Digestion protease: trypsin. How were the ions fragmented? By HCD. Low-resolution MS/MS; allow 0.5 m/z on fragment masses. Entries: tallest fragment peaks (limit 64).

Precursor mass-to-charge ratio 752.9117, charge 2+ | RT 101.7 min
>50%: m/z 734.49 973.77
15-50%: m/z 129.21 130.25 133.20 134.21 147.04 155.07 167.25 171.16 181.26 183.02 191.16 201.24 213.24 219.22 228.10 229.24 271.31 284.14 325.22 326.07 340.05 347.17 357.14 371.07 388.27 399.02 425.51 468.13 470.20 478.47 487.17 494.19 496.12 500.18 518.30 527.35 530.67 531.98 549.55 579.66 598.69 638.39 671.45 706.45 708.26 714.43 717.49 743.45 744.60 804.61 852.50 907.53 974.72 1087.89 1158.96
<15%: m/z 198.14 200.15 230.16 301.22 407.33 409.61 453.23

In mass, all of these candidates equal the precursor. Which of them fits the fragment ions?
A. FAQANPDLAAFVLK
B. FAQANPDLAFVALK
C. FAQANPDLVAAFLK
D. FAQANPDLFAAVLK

The answer is C, FAQANPDLVAAFLK. Matched b and y ions stand at 10 for A, 10 for B, 13 for C and 10 for D.

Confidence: near certain
Fragment matches: 129.21 (y1-H2O); 130.25 (y1-NH3); 201.24 (b2-H2O); 219.22 (b2); 407.33 (y3); 478.47 (y4); 549.55 (y5); 973.77 (y9); 974.72 (y9+i); 1087.89 (y10); 1158.96 (y11)